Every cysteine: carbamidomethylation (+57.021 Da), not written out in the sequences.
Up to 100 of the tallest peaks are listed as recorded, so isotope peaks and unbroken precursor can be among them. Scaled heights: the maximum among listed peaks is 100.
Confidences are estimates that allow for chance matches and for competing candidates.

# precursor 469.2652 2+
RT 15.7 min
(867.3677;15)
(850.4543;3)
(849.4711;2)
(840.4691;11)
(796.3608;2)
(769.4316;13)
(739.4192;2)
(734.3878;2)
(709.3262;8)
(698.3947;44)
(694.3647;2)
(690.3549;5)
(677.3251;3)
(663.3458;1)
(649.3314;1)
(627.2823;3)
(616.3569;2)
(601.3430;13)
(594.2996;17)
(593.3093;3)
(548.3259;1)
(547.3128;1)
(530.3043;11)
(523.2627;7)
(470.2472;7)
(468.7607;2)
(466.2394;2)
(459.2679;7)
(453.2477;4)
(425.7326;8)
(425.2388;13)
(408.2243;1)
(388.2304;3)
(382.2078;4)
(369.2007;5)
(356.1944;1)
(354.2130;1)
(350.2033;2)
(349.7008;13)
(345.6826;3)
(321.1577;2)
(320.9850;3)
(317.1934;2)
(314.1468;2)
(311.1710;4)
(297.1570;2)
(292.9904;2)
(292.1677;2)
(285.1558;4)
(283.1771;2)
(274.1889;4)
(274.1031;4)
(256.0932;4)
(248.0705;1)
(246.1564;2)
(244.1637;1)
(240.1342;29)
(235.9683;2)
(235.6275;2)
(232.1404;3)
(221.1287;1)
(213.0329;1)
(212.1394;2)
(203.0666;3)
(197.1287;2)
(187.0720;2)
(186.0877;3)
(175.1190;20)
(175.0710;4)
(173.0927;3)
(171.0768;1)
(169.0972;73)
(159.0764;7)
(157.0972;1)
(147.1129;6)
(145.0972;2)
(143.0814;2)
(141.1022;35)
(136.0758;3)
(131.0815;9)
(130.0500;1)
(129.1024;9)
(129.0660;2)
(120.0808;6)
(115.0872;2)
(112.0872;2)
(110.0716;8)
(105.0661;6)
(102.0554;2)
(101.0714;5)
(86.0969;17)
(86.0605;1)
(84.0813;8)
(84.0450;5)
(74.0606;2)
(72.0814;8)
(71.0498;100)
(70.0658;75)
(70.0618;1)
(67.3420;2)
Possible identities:
* PAAPAAAAAAR	high, 99%
Formula: C40H68N14O12; Calculated monoisotopic mass: 936.5141 Da; Intensity explained: 49%
Fragment matches: imm P 70.07, b2 169.10, y8 698.39, a2 141.10, b3 240.13, y1 175.12, y7 601.34, y9 769.43, y8++ 349.70, y6 530.30, y10 840.47, y5 459.27, internal AAAA 285.16, internal AAPA 311.17, internal PAAAA 382.21, internal PAAAAA 453.25, y4 388.23, y8++ isotope 350.20, imm R-NH3 112.09, y2 246.16, a3 212.14, internal AA 143.08, internal AA-CO 115.09, y3 317.19, b5 408.22

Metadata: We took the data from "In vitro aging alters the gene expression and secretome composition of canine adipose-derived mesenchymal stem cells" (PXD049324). In terms of species, the sample is from Canis lupus familiaris. The sample: strain: adipose-derived mesenchymal stem cells; material: secretome (conditioned culture medium); health: healthy donor; medium: serum-free DMEM low glucose, 48 h; extract: TCA/deoxycholate protein precipitation, trypsin digest. Digested with trypsin. Acquisition instrument: Q Exactive Plus.